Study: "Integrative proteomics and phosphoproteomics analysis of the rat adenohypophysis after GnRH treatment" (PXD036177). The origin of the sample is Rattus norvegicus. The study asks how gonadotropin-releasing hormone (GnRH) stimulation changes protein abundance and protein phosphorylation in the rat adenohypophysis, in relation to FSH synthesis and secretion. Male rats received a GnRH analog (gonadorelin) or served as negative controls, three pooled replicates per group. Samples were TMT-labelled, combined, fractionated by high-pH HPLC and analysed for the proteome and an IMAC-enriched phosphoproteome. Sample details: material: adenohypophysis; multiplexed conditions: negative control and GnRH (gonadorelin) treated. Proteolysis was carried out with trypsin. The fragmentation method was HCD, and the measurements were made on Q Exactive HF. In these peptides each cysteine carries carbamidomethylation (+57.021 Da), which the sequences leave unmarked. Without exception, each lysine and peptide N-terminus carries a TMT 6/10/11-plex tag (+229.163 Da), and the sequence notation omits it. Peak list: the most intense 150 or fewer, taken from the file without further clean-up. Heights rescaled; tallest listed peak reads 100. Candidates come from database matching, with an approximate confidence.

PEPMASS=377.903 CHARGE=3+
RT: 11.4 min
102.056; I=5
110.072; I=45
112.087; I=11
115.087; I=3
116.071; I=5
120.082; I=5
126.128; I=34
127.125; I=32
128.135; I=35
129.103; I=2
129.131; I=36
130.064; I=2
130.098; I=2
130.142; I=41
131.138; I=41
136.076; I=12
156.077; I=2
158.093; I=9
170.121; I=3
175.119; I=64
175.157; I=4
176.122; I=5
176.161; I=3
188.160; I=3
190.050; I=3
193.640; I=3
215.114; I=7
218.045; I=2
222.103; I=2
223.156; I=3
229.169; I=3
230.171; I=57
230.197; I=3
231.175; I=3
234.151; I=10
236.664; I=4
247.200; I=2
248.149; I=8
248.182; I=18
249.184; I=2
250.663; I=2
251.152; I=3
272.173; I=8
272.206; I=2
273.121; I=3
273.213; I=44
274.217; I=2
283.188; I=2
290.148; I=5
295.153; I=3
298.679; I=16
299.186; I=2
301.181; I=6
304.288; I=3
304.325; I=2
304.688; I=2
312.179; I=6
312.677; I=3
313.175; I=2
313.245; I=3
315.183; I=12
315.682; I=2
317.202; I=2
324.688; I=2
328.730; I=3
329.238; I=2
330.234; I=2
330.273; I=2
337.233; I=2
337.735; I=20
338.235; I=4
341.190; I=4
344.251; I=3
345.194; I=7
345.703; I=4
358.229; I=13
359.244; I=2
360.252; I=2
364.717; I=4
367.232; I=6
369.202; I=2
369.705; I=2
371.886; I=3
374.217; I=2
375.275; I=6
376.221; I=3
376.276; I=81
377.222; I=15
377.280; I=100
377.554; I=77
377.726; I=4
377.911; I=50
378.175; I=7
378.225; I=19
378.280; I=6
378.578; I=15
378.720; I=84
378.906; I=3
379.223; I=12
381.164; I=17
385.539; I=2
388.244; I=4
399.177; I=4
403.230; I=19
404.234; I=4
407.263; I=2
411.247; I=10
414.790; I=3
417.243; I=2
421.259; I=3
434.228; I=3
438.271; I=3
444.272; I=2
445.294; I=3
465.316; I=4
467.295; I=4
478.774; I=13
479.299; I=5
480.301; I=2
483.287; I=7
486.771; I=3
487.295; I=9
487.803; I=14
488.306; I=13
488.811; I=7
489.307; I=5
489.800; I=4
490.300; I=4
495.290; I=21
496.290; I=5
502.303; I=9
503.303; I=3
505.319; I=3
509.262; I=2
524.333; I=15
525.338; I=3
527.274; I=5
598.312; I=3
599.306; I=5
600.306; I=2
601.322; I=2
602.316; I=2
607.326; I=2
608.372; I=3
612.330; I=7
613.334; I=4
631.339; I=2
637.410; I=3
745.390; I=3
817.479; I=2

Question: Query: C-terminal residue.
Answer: R (arginine).

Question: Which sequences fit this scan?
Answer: QHLLVHR
Confidence: 99%
Could also be: nothing close

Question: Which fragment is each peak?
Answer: y1 at 175.119; whole tag at 230.171; imm H at 110.072; reporter at 130.142; reporter at 131.138; reporter at 129.131; reporter at 128.135; reporter at 126.128; reporter at 127.125; b2 at 495.290; y4 at 524.333; b1 at 358.229; imm R-NH3 at 112.087; y3 at 411.247; y1-NH3 at 158.093; b2++ at 248.149; y2 at 312.179; b6++ at 479.299; y1 M+1 at 176.122; b2 M+1 at 496.290; a2 at 467.295; whole tag M+1 at 231.175; y2-NH3 at 295.153; y4 M+1 at 525.338; y5 at 637.410; b3 at 608.372; a1 at 330.234; b3++ at 304.688
Probably co-isolated: RNEVLDR (3+), giving y2 at 290.148; y3 at 403.230; y4 at 502.303; y5 at 631.339; y6 at 745.390